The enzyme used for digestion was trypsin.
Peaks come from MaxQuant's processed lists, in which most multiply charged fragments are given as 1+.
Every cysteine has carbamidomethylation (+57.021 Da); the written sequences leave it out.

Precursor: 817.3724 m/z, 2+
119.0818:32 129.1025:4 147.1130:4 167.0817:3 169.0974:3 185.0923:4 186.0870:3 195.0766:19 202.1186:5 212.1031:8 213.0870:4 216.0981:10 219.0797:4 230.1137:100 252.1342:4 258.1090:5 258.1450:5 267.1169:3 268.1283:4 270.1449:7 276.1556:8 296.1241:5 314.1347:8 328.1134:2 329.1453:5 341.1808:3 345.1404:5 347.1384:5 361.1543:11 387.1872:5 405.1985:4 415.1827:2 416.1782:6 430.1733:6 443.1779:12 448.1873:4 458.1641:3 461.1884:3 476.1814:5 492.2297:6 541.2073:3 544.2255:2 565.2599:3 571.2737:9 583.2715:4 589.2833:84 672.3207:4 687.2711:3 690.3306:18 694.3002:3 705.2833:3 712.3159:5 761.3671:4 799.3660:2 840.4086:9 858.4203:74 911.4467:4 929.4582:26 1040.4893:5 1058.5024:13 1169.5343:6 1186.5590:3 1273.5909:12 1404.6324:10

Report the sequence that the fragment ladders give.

The precursor at m/z 817.3724 with charge 2+ has a neutral mass of 1632.730 Da.

The y series goes from the C-terminus, and its starting value is water plus a proton (19.018):
y1 147.1130: +128.0952 = K
y2 276.1556: +129.0426 = E
y3 405.1985: +129.0429 = E
y4 492.2297: +87.0312 = S
y5 589.2833: +97.0536 = P
y6 690.3306: +101.0473 = T
y7 761.3671: +71.0365 = A
y8 858.4203: +97.0532 = P
y9 929.4582: +71.0379 = A
y10 1058.5024: +129.0442 = E
y11 1186.5590: +128.0566 = Q
y12 1273.5909: +87.0319 = S
y13 1404.6324: +131.0415 = M
From the end of the y ladder to the whole peptide (MH+): 229.11 = maybe Q + T; order not shown

b series, read from the N-terminus, beginning at a proton (1.007):
b2 230.1137: +229.1064 = maybe Q + T; order not shown
b3 361.1543: +131.0406 = M
b4 448.1873: +87.0330 = S
b6 705.2833: +257.0960 = maybe C(+57.02) + P, or E + Q; order not shown

Putting the steps together: [229.1064 Da]MSQEAPATPSEEK. This is not a full sequence.

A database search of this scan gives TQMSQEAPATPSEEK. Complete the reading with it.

TQ accounts for the 229.1064 gap (calc. 229.106).
Calculated mass 1632.730 Da; observed 1632.730 Da.

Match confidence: secure
Fragment assignments: [(230.1137, "b2"), (589.2833, "y5"), (858.4203, "y8"), (929.4582, "y9"), (690.3306, "y6"), (1058.5024, "y10"), (443.1779, "int. PSEE"), (1273.5909, "y12"), (361.1543, "b3"), (1404.6324, "y13"), (216.0981, "int. SQ"), (840.4086, "y8-H2O"), (571.2737, "y5-H2O"), (212.1031, "b2-H2O"), (314.1347, "int. PSE"), (276.1556, "y2"), (270.1449, "int. PAT"), (1169.5343, "y11-NH3"), (430.1733, "b4-H2O"), (492.2297, "y4"), (416.1782, "int. SQEA"), (347.1384, "int. QMS"), (258.1450, "y2-H2O"), (345.1404, "int. SQE"), (202.1186, "a2"), (1040.4893, "y10-H2O"), (258.1090, "int. QE"), (387.1872, "y3-H2O"), (329.1453, "int. QEA"), (476.1814, "int. MSQE"), (296.1241, "int. PSE-H2O"), (583.2715, "int. PATPSE"), (185.0923, "int. PS"), (129.1025, "y1-H2O"), (672.3207, "y6-H2O"), (147.1130, "y1"), (761.3671, "y7"), (448.1873, "b4"), (911.4467, "y9-H2O"), (213.0870, "b2-NH3"), (219.0797, "int. MS"), (252.1342, "int. PAT-H2O"), (405.1985, "y3"), (169.0974, "int. AP"), (1186.5590, "y11"), (687.2711, "b6-H2O"), (167.0817, "int. PS-H2O"), (694.3002, "y13-NH3++"), (705.2833, "b6"), (341.1808, "int. APAT"), (415.1827, "int. TPSE")]